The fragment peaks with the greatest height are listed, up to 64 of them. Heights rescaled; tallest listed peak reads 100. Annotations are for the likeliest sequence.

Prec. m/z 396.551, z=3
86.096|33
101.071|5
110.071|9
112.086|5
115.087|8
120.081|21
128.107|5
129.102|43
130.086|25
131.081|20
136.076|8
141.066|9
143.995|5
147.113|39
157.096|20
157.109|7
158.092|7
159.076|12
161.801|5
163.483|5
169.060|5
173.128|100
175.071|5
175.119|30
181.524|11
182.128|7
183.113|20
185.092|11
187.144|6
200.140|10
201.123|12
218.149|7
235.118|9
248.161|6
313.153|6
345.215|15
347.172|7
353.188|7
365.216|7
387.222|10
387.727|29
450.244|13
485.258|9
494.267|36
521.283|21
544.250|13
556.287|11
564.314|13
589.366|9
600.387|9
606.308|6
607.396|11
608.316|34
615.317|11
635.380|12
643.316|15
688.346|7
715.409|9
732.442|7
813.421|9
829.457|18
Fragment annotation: 147.113 -> y1+ +K, 248.161 -> y2+ +T, 345.215 -> y3+ +P, 600.387 -> y5+ +RV, 715.409 -> y6+ +D, 829.457 -> y7+ +N, 494.267 -> y9++ +SA, 201.123 -> b2+ +SL, 129.102 -> y1-H2O+, 130.086 -> y1-NH3+, 485.258 -> y9-H2O++, 183.113 -> b2-H2O+, 173.128 -> a2+, 86.096 -> immonium L/I, 112.086 -> immonium R-NH3
Peptide: SLSANDRVPTK
Match probability: 99%
Mods: none; Elemental formula: C49H86N16O18; Matched intensity: 43%; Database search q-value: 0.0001; From protein: IMC-associated protein 1 (TGME49_283510, S8F567); Species: Toxoplasma gondii; Residues the ladder does not order: S1-L2, S3-A4, R7-V8

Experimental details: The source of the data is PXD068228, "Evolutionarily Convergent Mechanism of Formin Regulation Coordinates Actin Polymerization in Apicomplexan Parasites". Taxonomy: Toxoplasma gondii ME49. Sample details: strain: ME49; extract: in-gel tryptic digest. Cleaved with trypsin. Spectra from Orbitrap Eclipse.